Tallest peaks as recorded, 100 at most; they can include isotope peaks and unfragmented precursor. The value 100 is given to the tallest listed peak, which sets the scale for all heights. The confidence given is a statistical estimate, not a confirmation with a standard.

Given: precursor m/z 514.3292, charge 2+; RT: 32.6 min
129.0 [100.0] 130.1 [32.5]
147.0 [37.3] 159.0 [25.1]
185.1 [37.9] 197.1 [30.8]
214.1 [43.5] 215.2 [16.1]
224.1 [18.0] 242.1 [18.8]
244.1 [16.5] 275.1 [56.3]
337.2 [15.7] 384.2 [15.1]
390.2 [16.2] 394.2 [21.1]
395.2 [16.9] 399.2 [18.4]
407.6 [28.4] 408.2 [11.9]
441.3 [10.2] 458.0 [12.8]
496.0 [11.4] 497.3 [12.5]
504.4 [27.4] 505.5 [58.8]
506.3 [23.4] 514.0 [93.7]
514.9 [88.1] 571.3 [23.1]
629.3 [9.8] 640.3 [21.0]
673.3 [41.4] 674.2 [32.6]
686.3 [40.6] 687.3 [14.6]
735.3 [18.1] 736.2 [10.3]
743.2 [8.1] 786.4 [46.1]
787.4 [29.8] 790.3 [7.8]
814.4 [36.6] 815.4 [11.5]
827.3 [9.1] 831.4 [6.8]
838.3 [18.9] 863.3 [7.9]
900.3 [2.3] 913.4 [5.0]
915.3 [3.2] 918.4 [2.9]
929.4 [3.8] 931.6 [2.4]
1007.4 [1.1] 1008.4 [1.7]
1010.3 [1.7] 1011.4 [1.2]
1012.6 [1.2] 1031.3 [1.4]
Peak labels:
  147.0 y1
  275.1 y2
  390.2 y3
  673.3 y6
  786.4 y7
  242.1 b2
  129.0 y1-H2O
  224.1 b2-H2O
  394.2 b4-H2O
  863.3 b8-H2O
  214.1 a2
  384.2 a4
  497.3 a5
  337.2 b3-H2O or y6++
  441.3 b8++ or y8-H2O++
  505.5 p-H2O++
  787.4 y7 M+1
Possible peptides: {"QILGIIDKK": "98%"}
Matched intensity: 41%
Cleavages seen: 5 of 8
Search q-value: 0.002
Measured neutral mass: 1026.644 Da

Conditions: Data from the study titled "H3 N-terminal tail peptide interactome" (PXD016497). Sample: Xenopus laevis. Conditions of this sample: material: egg extract; extract: biotinylated H3.3 N-terminal tail peptide pull-down, streptavidin beads. The digest was prepared with trypsin. Instrument used: Orbitrap Fusion. Fragmentation used: HCD. Fragment m/z values are accurate only to about 0.5.